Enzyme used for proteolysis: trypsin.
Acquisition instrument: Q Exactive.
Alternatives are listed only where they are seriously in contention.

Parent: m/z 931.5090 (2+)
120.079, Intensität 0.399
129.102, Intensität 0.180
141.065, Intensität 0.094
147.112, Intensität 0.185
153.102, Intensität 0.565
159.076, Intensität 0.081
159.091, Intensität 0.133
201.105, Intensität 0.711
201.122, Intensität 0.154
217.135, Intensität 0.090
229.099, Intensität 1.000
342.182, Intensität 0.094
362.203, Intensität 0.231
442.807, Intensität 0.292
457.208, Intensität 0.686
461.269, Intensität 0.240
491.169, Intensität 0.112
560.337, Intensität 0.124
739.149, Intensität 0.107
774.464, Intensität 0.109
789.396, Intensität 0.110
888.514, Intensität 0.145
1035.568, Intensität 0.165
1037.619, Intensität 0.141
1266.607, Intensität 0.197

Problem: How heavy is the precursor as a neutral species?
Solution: It is 1861.003 Da, since (m/z − 1.00728) × 2 gives that value.

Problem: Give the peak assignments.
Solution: y1 147.112, y3 362.203, y4 461.269, y5 560.337, y7 774.464, y8 888.514, y9 1035.568, b2 159.076, y1-H2O 129.102, b2-H2O 141.065, internal-IPM 342.182, internal-PMID 457.208, Imm-F 120.079

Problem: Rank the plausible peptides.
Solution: TGIPMIDVFNTLVVSQK [high, 99%]

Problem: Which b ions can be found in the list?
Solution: b2.

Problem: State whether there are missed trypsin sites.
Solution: None were missed.

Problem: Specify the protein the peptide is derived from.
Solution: V-type ATP synthase beta chain (atpB, A0AA87NU40, Treponema medium), residues 126 to 142; the same sequence is also encoded elsewhere (other genes: 1).